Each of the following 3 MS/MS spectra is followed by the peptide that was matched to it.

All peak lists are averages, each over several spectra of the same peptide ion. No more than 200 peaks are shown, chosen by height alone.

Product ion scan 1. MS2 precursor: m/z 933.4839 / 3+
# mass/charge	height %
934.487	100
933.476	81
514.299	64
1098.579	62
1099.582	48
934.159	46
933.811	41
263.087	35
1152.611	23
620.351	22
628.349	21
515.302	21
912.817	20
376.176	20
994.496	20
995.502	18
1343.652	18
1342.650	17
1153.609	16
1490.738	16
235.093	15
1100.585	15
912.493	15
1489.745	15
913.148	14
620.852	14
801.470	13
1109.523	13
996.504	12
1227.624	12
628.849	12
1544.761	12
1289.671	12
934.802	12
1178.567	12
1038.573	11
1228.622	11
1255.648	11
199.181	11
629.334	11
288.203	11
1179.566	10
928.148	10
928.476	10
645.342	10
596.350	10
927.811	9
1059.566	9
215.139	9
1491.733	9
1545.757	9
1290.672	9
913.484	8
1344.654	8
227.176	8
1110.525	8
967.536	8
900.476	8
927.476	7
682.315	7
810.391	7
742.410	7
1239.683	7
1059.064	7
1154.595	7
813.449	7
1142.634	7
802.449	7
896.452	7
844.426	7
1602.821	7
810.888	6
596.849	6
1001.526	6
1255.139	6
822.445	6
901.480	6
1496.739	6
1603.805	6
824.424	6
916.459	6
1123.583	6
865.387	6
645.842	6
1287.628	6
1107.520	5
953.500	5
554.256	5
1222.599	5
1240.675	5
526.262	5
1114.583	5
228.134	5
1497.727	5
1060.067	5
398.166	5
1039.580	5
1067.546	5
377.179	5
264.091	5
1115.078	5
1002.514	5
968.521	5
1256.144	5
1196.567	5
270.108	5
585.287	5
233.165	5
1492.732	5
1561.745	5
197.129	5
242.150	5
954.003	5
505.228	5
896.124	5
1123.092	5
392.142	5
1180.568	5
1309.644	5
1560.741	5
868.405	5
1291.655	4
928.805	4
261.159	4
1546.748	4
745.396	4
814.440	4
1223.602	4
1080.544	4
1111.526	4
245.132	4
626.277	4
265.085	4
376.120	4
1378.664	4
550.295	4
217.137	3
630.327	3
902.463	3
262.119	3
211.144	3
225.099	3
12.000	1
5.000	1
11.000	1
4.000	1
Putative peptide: ITDSHQWNTLLSLHNAQFYLLQR 90%
Assigned peaks: 197.13 b2-18; 215.14 b2; 526.26 a5; 554.26 b5; 645.34 y10(2+); 645.84 y10(2+)+i; 682.32 b6; 745.40 y12(2+); 822.45 y6-17; 868.41 b7; 916.46 b16(2+); 927.48 parent-18(3+); 927.81 parent-18(3+)+i; 928.15 parent-18(3+)+2i; 928.48 parent-18(3+)+3i; 933.48 parent(3+); 933.81 parent(3+)+i; 934.16 parent(3+)+2i; 934.49 parent(3+)+3i; 967.54 y7; 1038.57 y8; 1039.58 y8+i; 1059.06 y17(2+); 1059.57 y17(2+)+i; 1060.07 y17(2+)+2i; 1114.58 y18-17(2+); 1115.08 y18-17(2+)+i; 1123.09 y18(2+); 1123.58 y18(2+)+i; 1152.61 y9; 1153.61 y9+i; 1154.60 y9+2i; 1178.57 b10-18; 1179.57 b10-18+i; 1180.57 b10-18+2i; 1196.57 b10; 1289.67 y10; 1290.67 y10+i; 1291.66 b11-18; 1309.64 b11; 1378.66 b12-18

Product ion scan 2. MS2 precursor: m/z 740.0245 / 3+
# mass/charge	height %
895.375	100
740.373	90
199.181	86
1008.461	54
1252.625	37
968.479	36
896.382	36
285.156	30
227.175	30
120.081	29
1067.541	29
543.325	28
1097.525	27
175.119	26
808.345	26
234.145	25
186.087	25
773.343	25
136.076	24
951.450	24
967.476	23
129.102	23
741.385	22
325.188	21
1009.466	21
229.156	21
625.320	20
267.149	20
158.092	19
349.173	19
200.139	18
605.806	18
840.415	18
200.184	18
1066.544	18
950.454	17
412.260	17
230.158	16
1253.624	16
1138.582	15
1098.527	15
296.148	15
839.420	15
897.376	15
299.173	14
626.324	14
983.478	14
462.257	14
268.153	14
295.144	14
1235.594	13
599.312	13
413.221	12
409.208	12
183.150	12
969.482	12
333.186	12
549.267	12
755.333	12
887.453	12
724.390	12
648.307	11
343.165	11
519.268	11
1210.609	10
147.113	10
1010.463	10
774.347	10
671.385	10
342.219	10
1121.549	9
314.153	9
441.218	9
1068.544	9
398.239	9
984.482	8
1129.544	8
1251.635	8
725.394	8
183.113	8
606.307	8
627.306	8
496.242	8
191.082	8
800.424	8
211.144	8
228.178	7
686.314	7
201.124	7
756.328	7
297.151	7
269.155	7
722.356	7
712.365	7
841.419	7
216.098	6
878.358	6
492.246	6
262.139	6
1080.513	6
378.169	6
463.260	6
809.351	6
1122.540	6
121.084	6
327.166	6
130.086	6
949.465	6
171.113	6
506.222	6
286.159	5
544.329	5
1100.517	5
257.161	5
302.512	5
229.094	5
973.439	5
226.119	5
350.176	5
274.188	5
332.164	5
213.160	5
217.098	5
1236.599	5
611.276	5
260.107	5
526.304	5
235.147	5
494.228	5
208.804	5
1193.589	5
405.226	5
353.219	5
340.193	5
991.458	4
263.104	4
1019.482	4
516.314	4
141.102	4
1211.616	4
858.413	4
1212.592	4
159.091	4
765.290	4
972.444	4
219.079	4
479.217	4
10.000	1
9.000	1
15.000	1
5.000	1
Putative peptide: KEQGNESPLNIIAC[+57.0215]ENM[+15.9949]VR 90%
Assigned peaks: 158.09 y1-17; 175.12 y1; 257.16 y2-17; 274.19 y2; 325.19 PLN internal; 378.17 b7-18(2+); 412.26 NIIA internal; 492.25 b9(2+); 549.27 b10(2+); 605.81 b11(2+); 606.31 b11(2+)+i; 686.31 b6; 755.33 b7-18; 756.33 b7-18+i; 773.34 b7; 774.35 b7+i; 878.36 y7-17; 895.38 y7; 896.38 y7+i; 897.38 y7+2i; 972.44 y17-17(2+); 983.48 b9; 984.48 b9+i; 1008.46 y8; 1009.47 y8+i; 1010.46 y8+2i; 1080.51 b10-17; 1097.53 b10; 1098.53 b10+i; 1121.55 y9; 1122.54 y9+i; 1193.59 b11-17; 1210.61 b11; 1211.62 b11+i; 1235.59 y10; 1236.60 y10+i

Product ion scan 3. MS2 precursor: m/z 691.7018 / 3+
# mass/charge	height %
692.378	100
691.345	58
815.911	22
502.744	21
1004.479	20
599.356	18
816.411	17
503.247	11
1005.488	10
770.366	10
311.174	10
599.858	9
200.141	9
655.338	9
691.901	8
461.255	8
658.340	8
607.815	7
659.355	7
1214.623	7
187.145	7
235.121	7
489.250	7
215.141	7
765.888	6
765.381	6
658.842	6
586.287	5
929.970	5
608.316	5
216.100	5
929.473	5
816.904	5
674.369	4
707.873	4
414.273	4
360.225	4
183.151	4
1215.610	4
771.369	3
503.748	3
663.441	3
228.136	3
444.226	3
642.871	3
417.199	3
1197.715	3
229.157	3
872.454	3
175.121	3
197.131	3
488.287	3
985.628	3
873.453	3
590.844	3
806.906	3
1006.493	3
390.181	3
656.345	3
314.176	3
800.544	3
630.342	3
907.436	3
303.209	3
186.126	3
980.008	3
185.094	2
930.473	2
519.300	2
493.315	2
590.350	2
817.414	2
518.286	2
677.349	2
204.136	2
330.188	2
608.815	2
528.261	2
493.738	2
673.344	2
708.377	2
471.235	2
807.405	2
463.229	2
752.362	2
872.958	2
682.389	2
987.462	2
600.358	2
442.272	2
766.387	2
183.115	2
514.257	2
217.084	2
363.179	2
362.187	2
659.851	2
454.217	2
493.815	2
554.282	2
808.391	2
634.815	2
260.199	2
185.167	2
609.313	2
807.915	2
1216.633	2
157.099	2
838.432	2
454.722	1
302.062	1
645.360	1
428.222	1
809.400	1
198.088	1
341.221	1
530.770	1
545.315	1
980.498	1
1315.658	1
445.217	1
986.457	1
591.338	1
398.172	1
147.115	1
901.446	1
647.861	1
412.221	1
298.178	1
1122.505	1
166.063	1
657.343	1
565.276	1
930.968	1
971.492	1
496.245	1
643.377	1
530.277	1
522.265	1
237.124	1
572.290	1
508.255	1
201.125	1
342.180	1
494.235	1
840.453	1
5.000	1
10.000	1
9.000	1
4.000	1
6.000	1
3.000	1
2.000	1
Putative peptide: ITNITDVTPIPHNGCRPPK 90%
Assigned peaks: 147.12 y1; 187.15 a2; 197.13 b2-18; 215.14 b2; 311.17 b3-18; 341.22 y3; 414.27 a4; 442.27 b4; 630.34 a6; 642.87 b12-18(2+); 643.38 b12-18(2+)+i; 658.34 b6; 765.89 y14(2+); 766.39 y14(2+)+i; 840.45 b8-18; 971.49 y18-18(2+); 1215.61 y11; 1216.63 y11+i

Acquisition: Organism: Escherichia coli. Precursor fragmentation: HCD.